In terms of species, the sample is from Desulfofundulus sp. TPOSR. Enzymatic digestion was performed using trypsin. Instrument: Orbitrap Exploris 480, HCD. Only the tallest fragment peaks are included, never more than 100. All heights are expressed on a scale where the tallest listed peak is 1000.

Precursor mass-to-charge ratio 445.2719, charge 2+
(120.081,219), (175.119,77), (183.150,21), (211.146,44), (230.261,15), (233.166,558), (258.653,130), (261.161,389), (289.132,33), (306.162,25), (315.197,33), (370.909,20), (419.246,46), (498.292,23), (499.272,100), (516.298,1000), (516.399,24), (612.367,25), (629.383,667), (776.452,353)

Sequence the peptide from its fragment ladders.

The 2+ precursor ion, m/z 445.2719, has neutral mass 888.529 Da.

Series: y; read from: C-terminus; start: water plus a proton (19.018):
y1 175.119: +156.101 = R
y2 306.162: +131.043 = M
y3 419.246: +113.084 = L/I
y4 516.298: +97.052 = P
y5 629.383: +113.085 = L/I
y6 776.452: +147.069 = F
From the last y ion to the whole peptide (MH+): 113.08 = L/I

Answer: the peptide is IFLPLMR, with calculated mass 888.526 Da. The steps do not tell L from I, so the letters chosen there are not shown by the ladders.

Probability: 0.99
Peak annotations: 175.12 (y1+); 306.16 (y2+); 419.25 (y3+); 516.30 (y4+); 258.65 (y4++); 629.38 (y5+); 315.20 (y5++); 776.45 (y6+); 261.16 (b2+); 289.13 (y2-NH3+); 499.27 (y4-NH3+); 233.17 (a2+); 183.15 (internal-LP-CO); 211.15 (internal-LP); 120.08 (immonium F)